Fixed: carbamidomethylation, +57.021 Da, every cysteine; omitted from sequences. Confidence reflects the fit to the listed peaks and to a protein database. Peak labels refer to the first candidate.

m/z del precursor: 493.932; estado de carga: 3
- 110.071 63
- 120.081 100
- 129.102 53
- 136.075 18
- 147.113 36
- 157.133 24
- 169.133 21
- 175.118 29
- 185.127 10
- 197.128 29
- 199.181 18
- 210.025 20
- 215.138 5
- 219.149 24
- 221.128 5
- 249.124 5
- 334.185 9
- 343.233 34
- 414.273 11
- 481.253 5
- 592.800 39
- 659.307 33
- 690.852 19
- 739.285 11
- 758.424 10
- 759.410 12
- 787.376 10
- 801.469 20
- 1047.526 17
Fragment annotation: immonium H at 110.071 | immonium F at 120.081 | y1-H2O at 129.102 | y1 at 147.113 | a2 at 169.133 | b2 at 197.128 | int. PVH at 334.185 | y3 at 343.233 | y4 at 414.273 | int. PVHF at 481.253 | y10 2+ at 592.800 | y12 2+ at 690.852 | y7 at 787.376 | y9 at 1047.526
Top candidate: VPVHFIN[Deamidated]EEAPVK (probable)
Mods: deamidation on N7
Cleavages seen: 8 of 12
Neutral mass: 1478.774 Da

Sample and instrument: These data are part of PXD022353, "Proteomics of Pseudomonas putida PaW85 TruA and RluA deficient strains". The sample was obtained from Pseudomonas putida KT2440. The sample: strain: PaW85 (KT2440 isogenic); material: whole cells; genotype: wild type; medium: M9 glucose + casamino acids; time: mid-log phase. Proteins were proteolysed with trypsin. What were the spectra measured on? LTQ Orbitrap XL.